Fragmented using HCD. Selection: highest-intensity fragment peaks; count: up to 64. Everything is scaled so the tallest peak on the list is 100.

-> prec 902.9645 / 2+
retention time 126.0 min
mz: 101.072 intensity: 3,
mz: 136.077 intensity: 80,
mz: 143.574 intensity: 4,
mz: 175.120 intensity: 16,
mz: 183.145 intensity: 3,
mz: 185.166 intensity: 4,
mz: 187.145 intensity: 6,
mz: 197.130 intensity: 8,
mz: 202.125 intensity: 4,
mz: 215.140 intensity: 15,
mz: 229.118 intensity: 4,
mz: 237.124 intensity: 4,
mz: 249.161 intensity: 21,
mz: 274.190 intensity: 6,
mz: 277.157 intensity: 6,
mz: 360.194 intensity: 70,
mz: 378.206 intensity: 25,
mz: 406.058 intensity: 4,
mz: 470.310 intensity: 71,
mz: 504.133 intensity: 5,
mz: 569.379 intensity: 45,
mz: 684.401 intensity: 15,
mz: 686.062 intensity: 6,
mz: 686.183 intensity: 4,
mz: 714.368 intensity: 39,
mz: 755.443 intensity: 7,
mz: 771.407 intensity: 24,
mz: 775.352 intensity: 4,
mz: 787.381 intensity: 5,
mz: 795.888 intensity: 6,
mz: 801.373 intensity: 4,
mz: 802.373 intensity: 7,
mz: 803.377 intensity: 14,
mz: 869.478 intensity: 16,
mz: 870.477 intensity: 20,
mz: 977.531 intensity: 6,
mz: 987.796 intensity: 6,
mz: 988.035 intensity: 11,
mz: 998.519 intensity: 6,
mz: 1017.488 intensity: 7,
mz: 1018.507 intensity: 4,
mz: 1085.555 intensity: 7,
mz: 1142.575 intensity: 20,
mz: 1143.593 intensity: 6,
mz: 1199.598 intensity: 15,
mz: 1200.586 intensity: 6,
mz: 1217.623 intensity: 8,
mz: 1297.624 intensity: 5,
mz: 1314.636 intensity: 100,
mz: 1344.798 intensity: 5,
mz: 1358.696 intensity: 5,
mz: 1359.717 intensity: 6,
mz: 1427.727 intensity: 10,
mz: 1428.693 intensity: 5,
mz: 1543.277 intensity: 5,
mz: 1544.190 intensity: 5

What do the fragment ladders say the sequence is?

Converting the precursor at m/z 902.9645 (2+) to neutral mass gives 1803.914 Da.

y-ion ladder, read starting at the C-terminus, from H2O plus a proton (19.018):
y1 175.120: +156.102 = R
y2 274.190: +99.070 = V
y4 470.310: +196.120 = perhaps P + V (order unknown)
y5 569.379: +99.069 = V
y6 684.401: +115.022 = D
y7 755.443: +71.042 = A
y8 869.478: +114.035 = N
y9 998.519: +129.041 = E
y10 1085.555: +87.036 = S
y11 1142.575: +57.020 = G
y12 1199.598: +57.023 = G
y13 1314.636: +115.038 = maybe D
y14 1427.727: +113.091 = L/I
Delta mass, final y ion to intact peptide (MH+): 377.19 = an unresolved gap

The b series is read from the N-terminus and starts from a proton (1.007):
b2 215.140: +214.133 = perhaps L/I + T (order unknown)
b3 378.206: +163.066 = Y

That gives {214.133}YL{115.038}GGSENADV{196.120}VR; these steps do not settle the rest. Mass does not tell L from I, so L stands for either.

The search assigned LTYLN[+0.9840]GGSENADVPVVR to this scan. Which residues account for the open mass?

LT weighs 214.132, for the gap of 214.133.
N[+0.9840] weighs 115.027, for the gap of 115.038.
PV weighs 196.121, for the gap of 196.120.
The whole peptide comes to 1803.900 Da, against 1803.914 measured.

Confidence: almost certain
Fragment annotation: 136.08 is imm. Y | 175.12 is y_1 | 187.15 is a_2 | 197.13 is b_2-H2O | 215.14 is b_2 | 229.12 is int. LN[+0.9840] | 249.16 is int. YL-CO | 274.19 is y_2 | 277.16 is int. YL | 360.19 is b_3-H2O | 378.21 is b_3 | 470.31 is y_4 | 569.38 is y_5 | 684.40 is y_6 | 714.37 is y_14 2+ | 755.44 is y_7 | 787.38 is y_15-NH3 2+ | 795.89 is y_15 2+ | 869.48 is y_8 | 998.52 is y_9 | 1085.56 is y_10 | 1142.58 is y_11 | 1199.60 is y_12 | 1297.62 is y_13-NH3 | 1314.64 is y_13 | 1427.73 is y_14